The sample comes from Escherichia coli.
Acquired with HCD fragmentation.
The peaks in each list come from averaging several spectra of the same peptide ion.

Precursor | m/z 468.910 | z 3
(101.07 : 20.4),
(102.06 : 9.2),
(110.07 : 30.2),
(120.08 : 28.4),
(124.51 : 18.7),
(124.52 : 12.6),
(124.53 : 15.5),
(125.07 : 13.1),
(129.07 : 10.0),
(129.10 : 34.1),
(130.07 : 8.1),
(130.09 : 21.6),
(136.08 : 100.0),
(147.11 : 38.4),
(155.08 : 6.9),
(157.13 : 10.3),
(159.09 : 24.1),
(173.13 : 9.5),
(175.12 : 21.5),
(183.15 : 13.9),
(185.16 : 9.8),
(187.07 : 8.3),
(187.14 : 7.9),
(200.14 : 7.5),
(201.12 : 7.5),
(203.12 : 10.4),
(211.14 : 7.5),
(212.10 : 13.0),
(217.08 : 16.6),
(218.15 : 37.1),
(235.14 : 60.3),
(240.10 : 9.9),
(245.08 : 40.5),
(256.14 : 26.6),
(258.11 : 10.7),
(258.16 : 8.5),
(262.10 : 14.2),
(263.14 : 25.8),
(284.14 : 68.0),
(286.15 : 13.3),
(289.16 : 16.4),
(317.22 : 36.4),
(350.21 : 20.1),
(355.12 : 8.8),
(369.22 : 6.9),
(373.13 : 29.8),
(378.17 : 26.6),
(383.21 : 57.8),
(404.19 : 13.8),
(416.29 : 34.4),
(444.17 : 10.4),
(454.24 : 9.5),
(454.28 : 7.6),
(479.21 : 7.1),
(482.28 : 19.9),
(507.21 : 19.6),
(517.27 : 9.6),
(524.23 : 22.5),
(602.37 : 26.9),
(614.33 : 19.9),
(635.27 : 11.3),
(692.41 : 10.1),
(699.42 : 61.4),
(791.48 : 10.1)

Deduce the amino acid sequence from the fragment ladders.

Precursor at m/z 468.910 and 3+, hence neutral mass 1403.708 Da.

The y series goes from the C-terminus, and its starting value is water plus a proton (19.018):
y1 147.11: +128.09 = K
y2 218.15: +71.04 = A
y3 317.22: +99.07 = V
y4 416.29: +99.07 = V
y5 602.37: +186.08 = W
y6 699.42: +97.05 = P
Step from the final y ion to the whole peptide (MH+): 705.30 = a gap, not read here

The b series goes from the N-terminus, and its starting value is a proton (1.007):
b2 263.14: +262.13 = a gap that fits V + Y (order open)
b3 378.17: +115.03 = D
b4 507.21: +129.04 = E
b5 635.27: +128.06 = Q

Joining the ladders at b 635.27 and y 699.42: 71.03 = A

These steps get as far as (262.13 Da)DEQAPWVVAK, leaving the gaps open.

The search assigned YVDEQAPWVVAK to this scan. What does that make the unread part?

- YV: calculated 262.132, observed 262.13
The peptide's calculated mass is 1403.709 Da.

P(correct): 0.99
Fragment annotation:
147.11 → y1
218.15 → y2
317.22 → y3
416.29 → y4
602.37 → y5
699.42 → y6
350.21 → y6^2
263.14 → b2
378.17 → b3
507.21 → b4
635.27 → b5
129.10 → y1-18
130.09 → y1-17
200.14 → y2-18
201.12 → y2-17
235.14 → a2
479.21 → a4
217.08 → internal DE-28
240.10 → internal EQ-18
245.08 → internal DE
256.14 → internal PW-28
258.11 → internal EQ
258.16 → internal WV-28
284.14 → internal PW
286.15 → internal WV
355.12 → internal DEQ-18
373.13 → internal DEQ
383.21 → internal PWV
444.17 → internal DEQA
454.24 → internal APWV
482.28 → internal PWVV
101.07 → immonium Q
102.06 → immonium E
136.08 → immonium Y
159.09 → immonium W